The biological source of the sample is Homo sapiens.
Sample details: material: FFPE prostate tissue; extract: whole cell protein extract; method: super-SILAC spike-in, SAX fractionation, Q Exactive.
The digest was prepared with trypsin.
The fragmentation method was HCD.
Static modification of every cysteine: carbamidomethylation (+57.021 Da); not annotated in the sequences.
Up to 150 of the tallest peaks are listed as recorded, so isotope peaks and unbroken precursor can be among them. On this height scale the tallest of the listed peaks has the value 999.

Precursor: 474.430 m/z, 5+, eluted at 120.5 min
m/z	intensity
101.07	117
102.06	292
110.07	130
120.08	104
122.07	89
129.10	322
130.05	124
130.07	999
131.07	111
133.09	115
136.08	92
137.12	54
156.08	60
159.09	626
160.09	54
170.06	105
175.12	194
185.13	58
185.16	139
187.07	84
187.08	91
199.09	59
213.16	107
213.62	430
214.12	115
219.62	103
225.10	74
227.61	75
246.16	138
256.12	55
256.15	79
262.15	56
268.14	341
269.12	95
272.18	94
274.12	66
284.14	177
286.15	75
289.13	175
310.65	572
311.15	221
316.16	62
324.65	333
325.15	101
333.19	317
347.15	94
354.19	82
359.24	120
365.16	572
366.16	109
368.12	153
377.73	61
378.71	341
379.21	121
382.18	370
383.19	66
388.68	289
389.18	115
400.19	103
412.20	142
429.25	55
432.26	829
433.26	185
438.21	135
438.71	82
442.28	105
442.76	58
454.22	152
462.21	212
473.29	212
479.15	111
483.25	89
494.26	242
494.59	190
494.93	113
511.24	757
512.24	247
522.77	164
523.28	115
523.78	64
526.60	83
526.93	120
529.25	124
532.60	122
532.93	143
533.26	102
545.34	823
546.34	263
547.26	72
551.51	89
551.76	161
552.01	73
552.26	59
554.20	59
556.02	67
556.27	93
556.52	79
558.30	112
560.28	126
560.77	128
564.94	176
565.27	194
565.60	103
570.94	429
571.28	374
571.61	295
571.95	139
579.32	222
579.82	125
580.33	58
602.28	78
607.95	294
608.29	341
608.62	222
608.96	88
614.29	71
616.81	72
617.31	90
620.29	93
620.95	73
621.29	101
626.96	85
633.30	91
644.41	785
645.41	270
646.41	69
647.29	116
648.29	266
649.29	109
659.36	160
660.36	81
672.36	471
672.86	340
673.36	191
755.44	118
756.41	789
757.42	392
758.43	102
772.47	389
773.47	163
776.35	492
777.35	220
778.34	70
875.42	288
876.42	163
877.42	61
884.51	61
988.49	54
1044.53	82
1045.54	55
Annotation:
175.12  y1 +R
246.16  y2 +A
359.24  y3 +L
659.36  y5 +WN
756.41  y6 +P
378.71  y6^2
884.51  y7 +K
442.76  y7^2
1044.53  y8 +C
522.77  y8^2
579.32  y9^2 +I
672.36  y10^2 +W
494.26  y11^3 +H
286.15  b2 +ER
529.25  b4 +WG
268.14  b2-H2O
269.12  b2-NH3
454.22  b3-H2O
227.61  b3-H2O^2
511.24  b4-H2O
256.12  b4-H2O^2
102.06  a1
110.07  imm. H
159.09  imm. W
160.09  imm. W isotope
379.21  y6^2 isotope
494.59  y11^3 isotope
494.93  y11^3 2nd isotope
512.24  b4-H2O isotope
523.28  y8^2 isotope
523.78  y8^2 2nd isotope
579.82  y9^2 isotope
660.36  y5 isotope
672.86  y10^2 isotope
673.36  y10^2 2nd isotope
757.42  y6 isotope
758.43  y6 2nd isotope
1045.54  y8 isotope
Call: ERWGEDNHWICKPWNLAR picked at isotope +1
Match confidence: toss-up
Competing matches: ERWGEDN[+0.9840]HWICKPWNLAR (toss-up)
Deamidation and a 13C precursor both add about 1 Da.
From protein: Tubulin--tyrosine ligase-like protein 12 (TTLL12, Q14166) | Species: Homo sapiens | Neutral mass: 2367.114 Da (M+1 peak)